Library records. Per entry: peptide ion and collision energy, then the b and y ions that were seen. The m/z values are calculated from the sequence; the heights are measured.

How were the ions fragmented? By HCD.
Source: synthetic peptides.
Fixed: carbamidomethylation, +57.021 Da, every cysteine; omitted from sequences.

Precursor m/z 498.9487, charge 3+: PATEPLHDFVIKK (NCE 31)
#1 picco 147.113 int. 85 y1
#2 picco 169.097 int. 58 b2
#3 picco 270.145 int. 18 b3
#4 picco 275.208 int. 30 y2
#5 picco 373.695 int. 11 b7²⁺
#6 picco 388.292 int. 13 y3
#7 picco 399.187 int. 21 b4
#8 picco 431.209 int. 26 b8²⁺
#9 picco 443.761 int. 32 y7²⁺
#10 picco 496.240 int. 11 b5
#11 picco 504.743 int. 26 b9²⁺
#12 picco 548.829 int. 100 y9²⁺
#13 picco 554.277 int. 15 b10²⁺
#14 picco 609.324 int. 20 b6
#15 picco 634.429 int. 13 y5
#16 picco 663.874 int. 66 y11²⁺
#17 picco 699.393 int. 78 y12²⁺
#18 picco 749.456 int. 30 y6
#19 picco 886.515 int. 18 y7
#20 picco 1008.479 int. 9 b9
#21 picco 1096.651 int. 13 y9
#22 picco 1107.547 int. 15 b10
#23 picco 1220.631 int. 11 b11

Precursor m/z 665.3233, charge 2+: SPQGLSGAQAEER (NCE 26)
#1 picco 175.119 int. 9 y1
#2 picco 185.092 int. 15 b2
#3 picco 304.162 int. 17 y2
#4 picco 313.151 int. 11 b3
#5 picco 370.172 int. 23 b4
#6 picco 424.199 int. 3 y8²⁺
#7 picco 433.204 int. 9 y3
#8 picco 483.256 int. 32 b5
#9 picco 504.241 int. 20 y4
#10 picco 570.288 int. 14 b6
#11 picco 573.281 int. 26 y11²⁺
#12 picco 621.807 int. 54 y12²⁺
#13 picco 627.310 int. 5 b7
#14 picco 632.300 int. 24 y5
#15 picco 698.347 int. 4 b8
#16 picco 703.337 int. 12 y6
#17 picco 760.358 int. 52 y7
#18 picco 826.405 int. 4 b9
#19 picco 847.390 int. 100 y8
#20 picco 960.474 int. 17 y9
#21 picco 1017.496 int. 64 y10
#22 picco 1026.485 int. 4 b11
#23 picco 1145.555 int. 18 y11
#24 picco 1155.528 int. 3 b12

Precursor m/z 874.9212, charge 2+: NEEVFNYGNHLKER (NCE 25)
#1 picco 175.119 int. 40 y1
#2 picco 244.093 int. 60 b2
#3 picco 304.162 int. 13 y2
#4 picco 373.135 int. 100 b3
#5 picco 432.257 int. 41 y3
#6 picco 472.204 int. 54 b4
#7 picco 639.323 int. 36 y10²⁺
#8 picco 682.399 int. 8 y5
#9 picco 688.857 int. 52 y11²⁺
#10 picco 753.378 int. 61 y12²⁺
#11 picco 817.900 int. 9 y13²⁺
#12 picco 853.464 int. 87 y7
#13 picco 896.378 int. 13 b7
#14 picco 1016.527 int. 48 y8
#15 picco 1130.570 int. 76 y9
#16 picco 1277.639 int. 95 y10
#17 picco 1317.586 int. 15 b11
#18 picco 1376.707 int. 12 y11
#19 picco 1445.681 int. 12 b12

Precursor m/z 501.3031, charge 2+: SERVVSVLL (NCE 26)
#1 picco 132.102 int. 23 y1
#2 picco 245.186 int. 26 y2
#3 picco 329.680 int. 1 b6²⁺
#4 picco 379.214 int. 5 b7²⁺
#5 picco 435.756 int. 4 b8²⁺
#6 picco 472.251 int. 1 b4
#7 picco 571.320 int. 6 b5
#8 picco 658.352 int. 11 b6
#9 picco 757.420 int. 100 b7
#10 picco 870.504 int. 50 b8

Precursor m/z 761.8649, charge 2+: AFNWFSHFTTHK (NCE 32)
#1 picco 147.113 int. 31 y1
#2 picco 219.113 int. 65 b2
#3 picco 284.172 int. 43 y2
#4 picco 333.156 int. 93 b3
#5 picco 385.219 int. 25 y3
#6 picco 429.217 int. 4 y7²⁺
#7 picco 486.267 int. 39 y4
#8 picco 502.751 int. 5 y8²⁺
#9 picco 519.235 int. 22 b4
#10 picco 595.791 int. 19 y9²⁺
#11 picco 620.283 int. 6 b10²⁺
#12 picco 633.336 int. 49 y5
#13 picco 652.812 int. 39 y10²⁺
#14 picco 666.303 int. 8 b5
#15 picco 688.812 int. 5 b11²⁺
#16 picco 726.346 int. 18 y11²⁺
#17 picco 753.336 int. 22 b6
#18 picco 770.394 int. 55 y6
#19 picco 857.426 int. 91 y7
#20 picco 890.394 int. 18 b7
#21 picco 1004.495 int. 100 y8
#22 picco 1037.463 int. 15 b8
#23 picco 1138.510 int. 7 b9
#24 picco 1190.574 int. 35 y9
#25 picco 1239.558 int. 10 b10
#26 picco 1304.617 int. 27 y10
#27 picco 1376.617 int. 4 b11

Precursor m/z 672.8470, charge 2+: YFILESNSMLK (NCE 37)
#1 picco 147.113 int. 67 y1
#2 picco 260.197 int. 25 y2
#3 picco 311.139 int. 100 b2
#4 picco 391.237 int. 8 y3
#5 picco 424.223 int. 10 b3
#6 picco 478.269 int. 19 y4
#7 picco 592.312 int. 16 y5
#8 picco 679.344 int. 33 y6
#9 picco 808.387 int. 38 y7
#10 picco 921.471 int. 58 y8
#11 picco 1034.555 int. 37 y9

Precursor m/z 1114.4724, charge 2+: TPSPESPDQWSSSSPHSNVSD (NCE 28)
#1 picco 199.108 int. 32 b2
#2 picco 286.140 int. 17 b3
#3 picco 512.235 int. 20 b5
#4 picco 521.220 int. 5 y5
#5 picco 599.267 int. 28 b6
#6 picco 658.279 int. 14 y6
#7 picco 755.332 int. 59 y7
#8 picco 811.347 int. 20 b8
#9 picco 815.342 int. 8 y15²⁺
#10 picco 842.364 int. 19 y8
#11 picco 854.366 int. 23 b16²⁺
#12 picco 858.858 int. 10 y16²⁺
#13 picco 897.882 int. 13 b17²⁺
#14 picco 923.380 int. 5 y17²⁺
#15 picco 929.396 int. 16 y9
#16 picco 939.405 int. 8 b9
#17 picco 954.903 int. 36 b18²⁺
#18 picco 971.906 int. 100 y18²⁺
#19 picco 1004.438 int. 60 b19²⁺
#20 picco 1015.422 int. 47 y19²⁺
#21 picco 1016.428 int. 22 y10
#22 picco 1047.954 int. 22 b20²⁺
#23 picco 1063.948 int. 18 y20²⁺
#24 picco 1103.460 int. 36 y11
#25 picco 1125.485 int. 9 b10
#26 picco 1212.517 int. 9 b11
#27 picco 1289.539 int. 18 y12
#28 picco 1386.581 int. 4 b13
#29 picco 1417.598 int. 8 y13
#30 picco 1473.613 int. 8 b14
#31 picco 1629.678 int. 29 y15
#32 picco 1716.710 int. 8 y16

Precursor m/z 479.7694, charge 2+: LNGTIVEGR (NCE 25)
#1 picco 175.119 int. 2 y1
#2 picco 228.134 int. 41 b2
#3 picco 232.140 int. 16 y2
#4 picco 285.156 int. 8 b3
#5 picco 287.171 int. 2 y5²⁺
#6 picco 337.695 int. 1 y6²⁺
#7 picco 361.183 int. 23 y3
#8 picco 366.206 int. 1 y7²⁺
#9 picco 386.203 int. 8 b4
#10 picco 423.227 int. 3 y8²⁺
#11 picco 460.251 int. 76 y4
#12 picco 499.287 int. 2 b5
#13 picco 573.336 int. 67 y5
#14 picco 598.356 int. 1 b6
#15 picco 674.383 int. 18 y6
#16 picco 727.398 int. 1 b7
#17 picco 731.405 int. 100 y7
#18 picco 845.448 int. 28 y8

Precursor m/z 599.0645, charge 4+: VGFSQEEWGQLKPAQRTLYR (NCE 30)
#1 picco 157.097 int. 21 b2
#2 picco 175.119 int. 8 y1
#3 picco 304.166 int. 9 b3
#4 picco 391.198 int. 3 b4
#5 picco 415.919 int. 2 y10³⁺
#6 picco 477.612 int. 7 y12³⁺
#7 picco 502.785 int. 38 y8²⁺
#8 picco 539.639 int. 19 y13³⁺
#9 picco 566.833 int. 17 y9²⁺
#10 picco 582.653 int. 19 y14³⁺
#11 picco 623.375 int. 12 y10²⁺
#12 picco 625.667 int. 39 y15³⁺
#13 picco 648.331 int. 4 b17³⁺
#14 picco 668.353 int. 34 y16³⁺
#15 picco 686.025 int. 7 b18³⁺
#16 picco 687.404 int. 7 y11²⁺
#17 picco 697.364 int. 100 y17³⁺
#18 picco 715.915 int. 43 y12²⁺
#19 picco 740.380 int. 5 b19³⁺
#20 picco 746.387 int. 31 y18³⁺
#21 picco 765.394 int. 74 y19³⁺
#22 picco 808.955 int. 26 y13²⁺
#23 picco 873.476 int. 21 y14²⁺
#24 picco 937.997 int. 22 y15²⁺
#25 picco 1002.026 int. 3 y16²⁺
#26 picco 1045.542 int. 5 y17²⁺